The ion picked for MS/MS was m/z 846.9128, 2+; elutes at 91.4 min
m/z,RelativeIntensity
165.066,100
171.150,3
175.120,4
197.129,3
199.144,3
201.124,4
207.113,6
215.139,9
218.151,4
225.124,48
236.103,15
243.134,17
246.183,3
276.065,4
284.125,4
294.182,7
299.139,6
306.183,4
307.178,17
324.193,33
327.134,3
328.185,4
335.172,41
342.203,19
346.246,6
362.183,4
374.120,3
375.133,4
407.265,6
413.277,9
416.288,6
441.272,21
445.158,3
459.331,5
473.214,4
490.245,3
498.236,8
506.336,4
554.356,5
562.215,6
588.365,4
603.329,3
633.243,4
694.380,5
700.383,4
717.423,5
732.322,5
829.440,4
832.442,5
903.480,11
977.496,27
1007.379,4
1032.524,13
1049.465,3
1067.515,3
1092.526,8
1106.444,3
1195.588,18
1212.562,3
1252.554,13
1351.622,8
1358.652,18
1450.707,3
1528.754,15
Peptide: (ac)-VTVVC(cam)DPADYDAVVK - fairly high, 90%
Formula: C74H117N17O26S
Backbone bonds with an ion: 8 of 14
From protein: Bifunctional purine biosynthesis protein ATIC (A0A8R2HNV9)
Position in protein: 143-157
Observed mass: 1691.811 Da
Peak identities:
215.139	a2+
225.124	b2-H2O+
243.134	b2+
246.183	y2+
284.125	DPA internal
324.193	b3-H2O+
342.203	b3+
375.133	VC(cam)D internal
413.277	a4+
416.288	y4+
441.272	b4+
562.215	PADYD internal
694.380	y6+
977.496	y9+
1092.526	y10+
1252.554	y11+
1351.622	y12+

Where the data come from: The sample derives from Bombyx mori. Digest: trypsin. Acquired on Orbitrap Exploris 480 with HCD.